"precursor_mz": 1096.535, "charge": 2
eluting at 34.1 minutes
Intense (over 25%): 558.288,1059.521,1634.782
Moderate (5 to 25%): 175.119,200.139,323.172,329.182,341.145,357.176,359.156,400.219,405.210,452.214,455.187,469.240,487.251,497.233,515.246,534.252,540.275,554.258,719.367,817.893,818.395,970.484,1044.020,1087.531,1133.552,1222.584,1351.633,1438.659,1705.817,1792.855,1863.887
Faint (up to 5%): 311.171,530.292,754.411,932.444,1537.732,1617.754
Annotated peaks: [(175.119, "y1"), (200.139, "b2"), (311.171, "b3-18"), (329.182, "b3"), (359.156, "EASA internal"), (400.219, "b4"), (405.210, "y3"), (469.240, "b5-18"), (487.251, "b5"), (530.292, "a6"), (534.252, "y4"), (540.275, "b6-18"), (558.288, "b6"), (719.367, "y6"), (754.411, "b8"), (817.893, "y14^2+"), (818.395, "y14^2+ isotope"), (932.444, "y17^2+"), (970.484, "b10"), (1059.521, "y9"), (1087.531, "prec-18^2+"), (1133.552, "b11"), (1222.584, "y10"), (1351.633, "y11"), (1438.659, "y12"), (1537.732, "y13"), (1617.754, "y14-17"), (1634.782, "y14"), (1705.817, "y15"), (1792.855, "y16"), (1863.887, "y17")]
Possible sequences:
  AKEASAPVSEYPGWGKETER	very high
Theoretical neutral mass: 2191.0546 Da | Bonds covered: 14 of 19 | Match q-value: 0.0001 | From protein: Corrinoid/iron-sulfur protein small subunit (acsD, Q07341) | Organism: Moorella thermoacetica | Order not shown by the fragments: A1-K2, P12-W14, G15-K16, T18-E19

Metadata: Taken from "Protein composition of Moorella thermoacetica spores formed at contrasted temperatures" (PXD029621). Species sampled: Moorella thermoacetica ATCC 39073. The sample: strain: ATCC 39073; material: spores; treatment: sporulation at 55 °C; medium: meat liver agar; extract: total spore protein extract. The proteins were cleaved with trypsin. Instrument used: Exactive Plus. Fragmentation used: HCD.